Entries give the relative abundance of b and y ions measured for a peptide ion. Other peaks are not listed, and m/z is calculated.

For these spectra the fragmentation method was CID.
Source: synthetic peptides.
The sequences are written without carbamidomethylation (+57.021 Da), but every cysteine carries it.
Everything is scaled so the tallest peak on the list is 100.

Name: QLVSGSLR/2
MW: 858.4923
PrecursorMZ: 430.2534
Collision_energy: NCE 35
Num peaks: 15
175.119 14 y1
242.150 12 b2
260.148 5 y5^2
288.203 12 y2
309.682 34 y6^2
341.218 10 b3
366.224 1 y7^2
375.235 11 y3
428.250 1 b4
485.272 1 b5
519.289 100 y5
572.304 1 b6
618.357 34 y6
685.388 1 b7
731.441 2 y7

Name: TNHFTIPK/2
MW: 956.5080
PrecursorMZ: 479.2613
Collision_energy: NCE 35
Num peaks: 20
147.113 16 y1
216.098 12 b2
244.166 65 y2
250.616 2 b4^2
301.140 1 b5^2
303.186 1 y5^2
353.157 16 b3
357.250 8 y3
357.682 8 b6^2
371.716 100 y6^2
406.208 4 b7^2
428.737 18 y7^2
458.297 13 y4
500.225 7 b4
601.273 15 b5
605.366 41 y5
714.357 46 b6
742.425 49 y6
811.410 4 b7
856.468 1 y7

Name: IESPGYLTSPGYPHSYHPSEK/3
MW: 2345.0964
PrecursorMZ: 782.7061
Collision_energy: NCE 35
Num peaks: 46
243.134 6 b2
276.155 1 y2
299.153 1 y5^2
330.166 7 b3
363.187 1 y3
424.201 1 y7^2
427.219 1 b4
460.240 4 y4
484.240 1 b5
492.730 1 y8^2
541.257 5 y9^2
597.299 1 y5
622.788 1 y10^2
647.304 5 b6
651.299 2 y11^2
699.826 22 y12^2
743.341 18 y13^2
750.362 5 b14^2
760.362 8 y6
760.388 8 b7
793.865 15 y14^2
793.878 15 b15^2
847.394 2 y7
850.407 32 y15^2
861.435 2 b8
875.410 1 b16^2
931.939 18 y16^2
943.939 1 b17^2
948.467 3 b9
960.450 11 y17^2
984.453 1 y8
1008.976 100 y18^2
1035.981 1 b19^2
1045.520 1 b10
1052.492 98 y19^2
1081.506 4 y9
1102.542 1 b11
1117.013 6 y20^2
1244.569 1 y10
1265.605 1 b12
1301.591 1 y11
1362.658 1 b13
1398.644 2 y12
1485.676 1 y13
1586.749 1 b15
1699.807 1 y15

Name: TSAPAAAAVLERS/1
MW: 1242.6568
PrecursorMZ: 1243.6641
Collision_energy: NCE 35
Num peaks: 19
357.177 1 b4
391.194 1 y3
428.214 1 b5
499.251 2 b6
504.278 4 y4
570.288 3 b7
603.346 5 y5
641.325 5 b8
674.383 5 y6
740.394 8 b9
745.420 7 y7
816.457 8 y8
853.478 5 b10
887.495 2 y9
982.520 3 b11
984.547 34 y10
1055.584 21 y11
1138.621 100 b12
1142.616 12 y12

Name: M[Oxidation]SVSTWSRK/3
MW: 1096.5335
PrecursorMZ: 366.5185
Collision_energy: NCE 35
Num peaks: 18
147.113 3 y1
152.111 1 y2^2
195.627 7 y3^2
235.075 9 b2
288.666 46 y4^2
303.214 3 y2
334.143 9 b3
339.190 100 y5^2
382.706 66 y6^2
390.246 16 y3
421.175 3 b4
432.240 59 y7^2
475.756 51 y8^2
476.221 33 b8^2
522.223 1 b5
576.325 14 y4
677.373 1 y5
764.405 1 y6

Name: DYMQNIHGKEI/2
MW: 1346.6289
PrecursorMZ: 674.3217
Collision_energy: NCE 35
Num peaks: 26
261.145 5 y2
279.098 19 b2
292.164 1 y5^2
389.239 8 y3
410.138 9 b3
446.261 40 y4
451.695 2 b7^2
469.756 22 y8^2
480.206 2 b8^2
535.277 31 y9^2
538.197 7 b4
544.253 13 b9^2
583.320 49 y5
608.774 100 b10^2
616.808 74 y10^2
652.240 22 b5
696.404 12 y6
765.324 21 b6
810.447 36 y7
902.383 60 b7
938.505 22 y8
959.404 11 b8
1069.546 19 y9
1087.499 29 b9
1216.542 2 b10
1232.609 1 y10